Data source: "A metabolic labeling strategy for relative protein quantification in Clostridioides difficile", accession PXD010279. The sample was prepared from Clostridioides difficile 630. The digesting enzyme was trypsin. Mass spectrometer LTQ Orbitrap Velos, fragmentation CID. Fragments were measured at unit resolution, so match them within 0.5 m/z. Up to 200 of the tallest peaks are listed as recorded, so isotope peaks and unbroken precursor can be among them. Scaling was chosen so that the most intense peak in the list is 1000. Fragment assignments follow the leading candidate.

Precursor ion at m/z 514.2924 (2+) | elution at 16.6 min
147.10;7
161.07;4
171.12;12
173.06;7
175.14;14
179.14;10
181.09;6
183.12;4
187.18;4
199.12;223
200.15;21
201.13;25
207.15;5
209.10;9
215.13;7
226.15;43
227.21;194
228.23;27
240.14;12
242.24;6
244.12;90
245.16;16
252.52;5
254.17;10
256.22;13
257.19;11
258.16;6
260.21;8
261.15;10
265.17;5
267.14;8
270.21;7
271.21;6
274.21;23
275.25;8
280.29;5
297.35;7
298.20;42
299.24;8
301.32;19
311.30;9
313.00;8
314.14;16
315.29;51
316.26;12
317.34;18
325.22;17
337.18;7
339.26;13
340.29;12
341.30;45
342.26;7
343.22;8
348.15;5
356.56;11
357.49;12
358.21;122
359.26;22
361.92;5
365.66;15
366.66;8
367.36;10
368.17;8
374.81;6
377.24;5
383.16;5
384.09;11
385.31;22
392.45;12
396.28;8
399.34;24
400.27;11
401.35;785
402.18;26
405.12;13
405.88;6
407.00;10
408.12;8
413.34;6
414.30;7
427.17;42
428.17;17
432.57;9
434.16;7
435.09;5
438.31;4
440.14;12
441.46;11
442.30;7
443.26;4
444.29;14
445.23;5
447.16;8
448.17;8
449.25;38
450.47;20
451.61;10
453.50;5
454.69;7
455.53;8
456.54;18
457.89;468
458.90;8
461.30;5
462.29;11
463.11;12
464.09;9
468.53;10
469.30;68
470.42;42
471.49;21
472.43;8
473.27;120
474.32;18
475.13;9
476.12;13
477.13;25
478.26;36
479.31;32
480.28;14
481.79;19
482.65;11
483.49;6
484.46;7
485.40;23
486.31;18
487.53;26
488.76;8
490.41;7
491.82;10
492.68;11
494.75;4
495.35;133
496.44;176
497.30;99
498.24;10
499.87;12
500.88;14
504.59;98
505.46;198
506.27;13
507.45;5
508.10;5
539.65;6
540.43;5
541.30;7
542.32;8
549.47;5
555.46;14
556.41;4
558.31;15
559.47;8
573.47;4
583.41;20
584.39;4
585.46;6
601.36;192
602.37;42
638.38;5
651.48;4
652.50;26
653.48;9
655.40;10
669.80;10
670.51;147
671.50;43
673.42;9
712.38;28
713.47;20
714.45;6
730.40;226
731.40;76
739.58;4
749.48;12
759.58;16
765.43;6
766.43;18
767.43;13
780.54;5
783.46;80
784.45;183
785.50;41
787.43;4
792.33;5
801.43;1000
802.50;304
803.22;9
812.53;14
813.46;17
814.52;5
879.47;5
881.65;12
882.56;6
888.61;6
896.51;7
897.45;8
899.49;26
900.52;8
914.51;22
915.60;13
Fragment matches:
199.12,a2
226.15,y2-18
227.21,b2
244.12,y2
298.20,b3
341.30,y3-17
358.21,y3
359.26,y3 13C
401.35,y7(2+)
427.17,b4
428.17,b4 13C
457.89,y8(2+)
473.27,y4
474.32,y4 13C
505.46,parent-18(2+)
583.41,y5-18
584.39,y5-18 13C
601.36,y5
602.37,y5 13C
652.50,b6-18
653.48,b6-18 13C
670.51,b6
671.50,b6 13C
712.38,y6-18
730.40,y6
731.40,y6 13C
783.46,y7-18
784.45,b7
785.50,b7 13C
801.43,y7
802.50,y7 13C
914.51,y8
915.60,y8 13C
Candidate sequences: {"LLAEKDNPK": "99%"}
Formula: C45H78N12O15
Precursor error: -0.7 ppm
Matched intensity: 67%
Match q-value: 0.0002
Protein match: ABC-type transport system, iron-family extracellular solute-binding protein (CD630_35250, Q181C3)
Residues: 83-91
Organism: Clostridioides difficile
Neutral mass: 1026.570 Da
Stretches of unproven order: P8-K9